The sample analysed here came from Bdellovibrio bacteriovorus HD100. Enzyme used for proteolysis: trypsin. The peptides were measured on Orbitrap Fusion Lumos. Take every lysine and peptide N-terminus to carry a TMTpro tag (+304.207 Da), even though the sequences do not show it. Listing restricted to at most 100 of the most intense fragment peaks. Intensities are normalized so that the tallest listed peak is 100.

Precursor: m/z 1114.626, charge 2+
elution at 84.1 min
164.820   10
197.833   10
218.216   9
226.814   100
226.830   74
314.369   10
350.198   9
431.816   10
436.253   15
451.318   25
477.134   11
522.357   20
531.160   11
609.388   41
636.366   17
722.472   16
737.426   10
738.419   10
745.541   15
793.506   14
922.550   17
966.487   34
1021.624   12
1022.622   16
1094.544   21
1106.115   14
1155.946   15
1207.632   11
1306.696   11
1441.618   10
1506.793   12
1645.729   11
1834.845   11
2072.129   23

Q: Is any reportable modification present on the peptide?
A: No, none to report.

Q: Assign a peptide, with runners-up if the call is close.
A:
1. MSLTNDQIVEALSAK, 0.99

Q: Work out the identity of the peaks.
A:
y3: 609.388
b6: 966.487
y1: 451.318
b7: 1094.544
y2: 522.357
y6: 922.550
b3: 636.366
y4: 722.472
b1: 436.253
y5: 793.506
prec-NH3^2+: 1106.115
b11: 1506.793
y7: 1021.624
b9: 1306.696
b8: 1207.632
b4: 737.426

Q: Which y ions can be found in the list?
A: y1, y2, y3, y4, y5, y6 and y7.